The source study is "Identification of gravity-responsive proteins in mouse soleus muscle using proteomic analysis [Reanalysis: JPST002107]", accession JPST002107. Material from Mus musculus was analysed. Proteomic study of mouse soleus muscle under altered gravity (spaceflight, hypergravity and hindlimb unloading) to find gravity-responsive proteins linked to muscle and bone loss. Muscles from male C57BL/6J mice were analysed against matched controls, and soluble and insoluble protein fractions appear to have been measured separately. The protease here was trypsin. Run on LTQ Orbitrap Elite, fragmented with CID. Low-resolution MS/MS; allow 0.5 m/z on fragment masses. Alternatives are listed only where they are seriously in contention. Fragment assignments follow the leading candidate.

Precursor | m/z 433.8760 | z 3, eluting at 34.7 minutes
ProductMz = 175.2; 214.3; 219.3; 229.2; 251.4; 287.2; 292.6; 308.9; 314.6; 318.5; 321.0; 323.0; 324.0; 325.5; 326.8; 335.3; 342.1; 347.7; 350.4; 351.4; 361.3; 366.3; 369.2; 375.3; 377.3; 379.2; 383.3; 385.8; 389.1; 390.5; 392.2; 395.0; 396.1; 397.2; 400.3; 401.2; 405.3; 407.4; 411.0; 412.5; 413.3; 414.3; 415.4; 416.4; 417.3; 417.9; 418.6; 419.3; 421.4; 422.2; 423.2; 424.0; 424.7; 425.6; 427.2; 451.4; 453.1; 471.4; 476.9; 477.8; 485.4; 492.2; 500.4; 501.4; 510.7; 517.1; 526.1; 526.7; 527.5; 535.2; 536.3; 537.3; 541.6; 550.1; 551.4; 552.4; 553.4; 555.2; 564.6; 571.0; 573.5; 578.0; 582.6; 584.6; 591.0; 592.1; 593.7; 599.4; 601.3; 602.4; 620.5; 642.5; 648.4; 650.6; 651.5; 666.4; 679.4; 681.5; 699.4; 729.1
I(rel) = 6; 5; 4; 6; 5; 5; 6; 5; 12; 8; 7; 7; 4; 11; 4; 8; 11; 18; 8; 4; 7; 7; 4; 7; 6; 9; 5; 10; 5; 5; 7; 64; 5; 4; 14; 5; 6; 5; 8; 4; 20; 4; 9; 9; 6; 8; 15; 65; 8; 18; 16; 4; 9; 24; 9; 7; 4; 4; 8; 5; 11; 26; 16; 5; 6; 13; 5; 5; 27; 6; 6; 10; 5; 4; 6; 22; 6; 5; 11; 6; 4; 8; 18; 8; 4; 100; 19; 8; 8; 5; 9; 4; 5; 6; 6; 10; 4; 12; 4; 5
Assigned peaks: 395.0 b9+++, 492.2 b7++, 527.5 b8++, 592.1 b9++, 601.3 b4, 699.4 y6
Proposed sequence: [Carbamidomethyl]-HKDYPFHAEV (prob. 65%); else H[Carbamidomethyl]KDYPFHAEV (prob. 15%); else HK[Carbamidomethyl]DYPFHAEV (prob. 10%)
The site of the modification is ambiguous.
Source protein: Aldo-keto reductase family 1 member B1 (Akr1b1, P45376); Observed mass: 1298.606 Da